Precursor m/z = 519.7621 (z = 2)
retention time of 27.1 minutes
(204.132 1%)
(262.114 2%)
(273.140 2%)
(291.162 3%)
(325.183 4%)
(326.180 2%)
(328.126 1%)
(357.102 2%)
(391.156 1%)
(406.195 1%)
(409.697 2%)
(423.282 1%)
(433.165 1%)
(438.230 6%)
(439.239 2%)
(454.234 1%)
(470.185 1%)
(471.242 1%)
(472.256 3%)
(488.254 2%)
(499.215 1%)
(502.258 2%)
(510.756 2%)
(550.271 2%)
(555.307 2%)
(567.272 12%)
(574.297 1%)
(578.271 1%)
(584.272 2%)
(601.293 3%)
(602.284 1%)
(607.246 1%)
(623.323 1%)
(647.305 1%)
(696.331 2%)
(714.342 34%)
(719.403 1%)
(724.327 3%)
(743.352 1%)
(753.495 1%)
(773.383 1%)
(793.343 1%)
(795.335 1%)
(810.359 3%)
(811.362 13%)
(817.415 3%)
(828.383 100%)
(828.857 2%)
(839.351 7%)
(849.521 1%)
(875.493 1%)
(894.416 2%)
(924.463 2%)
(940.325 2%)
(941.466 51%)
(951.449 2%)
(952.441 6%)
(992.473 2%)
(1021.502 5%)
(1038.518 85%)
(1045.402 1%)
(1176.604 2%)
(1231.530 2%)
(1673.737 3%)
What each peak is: 204.132 -> y2 +GK, 291.162 -> y3 +S, 438.230 -> y4 +F, 567.272 -> y5 +E, 714.342 -> y6 +F, 828.383 -> y7 +N, 941.466 -> y8 +L, 471.242 -> y8²⁺, 325.183 -> b3 +PLN, 472.256 -> b4 +F, 601.293 -> b5 +E, 696.331 -> y6-H2O, 810.359 -> y7-H2O, 811.362 -> y7-NH3, 454.234 -> b4-H2O, 584.272 -> b5-NH3, 510.756 -> prec-H2O²⁺, 1038.518 -> prec, 262.114 -> internal NF, 391.156 -> internal NFE
Suggested sequence: PLNFEFSGK
Estimated probability: 99%
Modified residues: none
Error: -8.2 ppm
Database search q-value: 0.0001
Protein: NADH:flavin oxidoreductase/NADH oxidase N-terminal domain-containing protein (PDIGIT_LOCUS1247, A0A9W4XPU7)
Location: 19-27
Measured neutral mass: 1037.510 Da

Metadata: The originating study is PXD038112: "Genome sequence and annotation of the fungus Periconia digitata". The biological source of the sample is Periconia digitata. Experimental condition: strain: Y3 (CNCM I-4278); material: mycelium. Enzymatic digestion was performed using trypsin. The measurements were made on timsTOF Pro.